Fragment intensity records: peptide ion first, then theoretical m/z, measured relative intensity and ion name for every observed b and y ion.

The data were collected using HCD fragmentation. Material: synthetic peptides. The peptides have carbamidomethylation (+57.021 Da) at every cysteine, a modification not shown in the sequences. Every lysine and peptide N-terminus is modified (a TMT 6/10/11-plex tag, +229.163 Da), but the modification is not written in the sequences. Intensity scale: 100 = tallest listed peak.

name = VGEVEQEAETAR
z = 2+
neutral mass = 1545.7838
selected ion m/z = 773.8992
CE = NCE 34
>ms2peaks
175.119 | 61.0 (y1); 246.156 | 13.0 (y2); 329.239 | 78.0 (b1); 347.204 | 65.0 (y3); 386.260 | 22.0 (b2); 476.246 | 7.0 (y4); 515.303 | 75.0 (b3); 547.283 | 63.0 (y5); 614.371 | 46.0 (b4); 676.326 | 12.0 (y6);
743.414 | 74.0 (b5); 804.385 | 42.0 (y7); 871.472 | 39.0 (b6); 933.427 | 32.0 (y8); 1000.515 | 56.0 (b7); 1032.496 | 39.0 (y9); 1071.552 | 33.0 (b8); 1161.538 | 13.0 (y10); 1200.595 | 38.0 (b9); 1218.560 | 100.0 (y11);
1301.642 | 12.0 (b10)
END

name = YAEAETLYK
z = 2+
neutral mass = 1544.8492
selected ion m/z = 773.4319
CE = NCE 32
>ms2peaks
376.276 | 96.0 (y1); 393.234 | 96.0 (b1); 464.271 | 64.0 (b2); 539.339 | 95.0 (y2); 593.313 | 100.0 (b3); 652.423 | 45.0 (y3); 664.350 | 48.0 (b4); 753.471 | 76.0 (y4); 793.393 | 80.0 (b5); 882.513 | 39.0 (y5);
894.441 | 73.0 (b6); 953.551 | 73.0 (y6); 1007.525 | 61.0 (b7); 1082.593 | 42.0 (y7); 1153.630 | 77.0 (y8); 1170.588 | 40.0 (b8)
END

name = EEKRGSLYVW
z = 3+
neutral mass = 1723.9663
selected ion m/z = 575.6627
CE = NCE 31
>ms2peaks
205.097 | 27.4 (y1); 304.166 | 8.1 (y2); 359.213 | 1.6 (b1); 488.255 | 4.8 (b2); 501.311 | 3.2 (b4^2+); 573.338 | 3.2 (b6^2+); 619.366 | 8.1 (y8^2+); 629.880 | 17.7 (b7^2+); 683.888 | 6.5 (y9^2+); 711.411 | 100.0 (b8^2+);
760.945 | 51.6 (b9^2+)
END

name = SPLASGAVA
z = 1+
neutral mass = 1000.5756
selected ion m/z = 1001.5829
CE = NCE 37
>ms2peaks
189.123 | 3.0 (y2); 317.202 | 100.0 (b1); 414.255 | 8.0 (b2); 527.339 | 64.0 (b3); 598.376 | 50.0 (b4); 685.408 | 27.0 (b5); 742.430 | 37.0 (b6); 813.467 | 38.0 (b7); 912.535 | 9.0 (b8)
END

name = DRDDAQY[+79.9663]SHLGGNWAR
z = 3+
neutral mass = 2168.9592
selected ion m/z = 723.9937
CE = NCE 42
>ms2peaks
175.119 | 63.0 (y1); 246.156 | 12.0 (y2); 251.153 | 17.0 (b2^2+); 308.666 | 26.0 (b3^2+); 345.197 | 18.0 (b1); 366.180 | 100.0 (b4^2+); 401.698 | 11.0 (b5^2+); 432.235 | 10.0 (y3); 455.736 | 7.0 (y8^2+); 465.728 | 46.0 (b6^2+);
499.252 | 1.0 (y9^2+); 546.278 | 3.0 (y4); 587.242 | 18.0 (b7^2+); 603.300 | 12.0 (y5); 616.325 | 9.0 (b3); 630.758 | 11.0 (b8^2+); 660.321 | 99.0 (y6); 699.288 | 7.0 (b9^2+); 731.352 | 21.0 (b4); 773.405 | 60.0 (y7);
802.389 | 7.0 (b5); 869.873 | 2.0 (b13^2+); 910.464 | 15.0 (y8); 930.448 | 8.0 (b6); 997.496 | 13.0 (y9); 1173.478 | 2.0 (b7); 1240.526 | 2.0 (y10); 1260.510 | 3.0 (b8); 1439.622 | 2.0 (y12)
END

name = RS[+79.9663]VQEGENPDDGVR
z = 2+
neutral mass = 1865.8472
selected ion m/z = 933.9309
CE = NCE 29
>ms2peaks
175.119 | 13.0 (y1); 331.209 | 100.0 (y3); 386.271 | 10.0 (b1); 446.236 | 39.0 (y4); 658.315 | 9.0 (y6); 768.830 | 2.0 (b11^2+); 772.358 | 10.0 (y7); 909.439 | 6.0 (b5); 958.422 | 11.0 (y9); 1087.465 | 3.0 (y10);
1095.503 | 5.0 (b7); 1209.546 | 4.0 (b8); 1215.524 | 4.0 (y11); 1314.592 | 4.0 (y12); 1421.626 | 9.0 (b10); 1536.653 | 17.0 (b11)
END

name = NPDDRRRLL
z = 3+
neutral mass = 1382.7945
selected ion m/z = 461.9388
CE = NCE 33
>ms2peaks
344.213 | 25.0 (b1); 357.248 | 71.7 (y5^2+); 401.287 | 5.0 (y3); 414.214 | 1.7 (b5^2+); 414.762 | 41.7 (y6^2+); 441.266 | 5.0 (b2); 556.293 | 100.0 (b3); 557.388 | 5.0 (y4); 671.320 | 26.7 (b4)
END

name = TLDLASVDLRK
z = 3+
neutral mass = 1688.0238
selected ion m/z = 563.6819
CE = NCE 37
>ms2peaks
266.692 | 2.0 (y2^2+); 323.234 | 100.0 (y3^2+); 331.218 | 5.0 (b1); 376.276 | 10.0 (y1); 380.748 | 1.0 (y4^2+); 444.302 | 3.0 (b2); 509.316 | 1.0 (y7^2+); 559.329 | 21.0 (b3); 565.858 | 15.0 (y8^2+); 623.372 | 3.0 (y9^2+);
645.461 | 3.0 (y3); 657.385 | 2.0 (b10^2+); 672.413 | 9.0 (b4); 679.914 | 4.0 (y10^2+); 743.450 | 13.0 (b5); 830.482 | 6.0 (b6); 929.551 | 3.0 (b7); 946.588 | 1.0 (y6); 1017.625 | 1.0 (y7); 1044.578 | 19.0 (b8)
END

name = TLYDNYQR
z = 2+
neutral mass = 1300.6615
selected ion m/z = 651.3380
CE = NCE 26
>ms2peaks
175.119 | 24.0 (y1); 303.178 | 3.0 (y2); 331.218 | 16.0 (b1); 444.302 | 12.0 (b2); 466.241 | 3.0 (y3); 580.284 | 100.0 (y4); 607.365 | 10.0 (b3); 695.311 | 6.0 (y5); 722.392 | 94.0 (b4); 836.435 | 20.0 (b5);
858.374 | 11.0 (y6); 971.458 | 20.0 (y7); 999.498 | 16.0 (b6); 1127.557 | 19.0 (b7)
END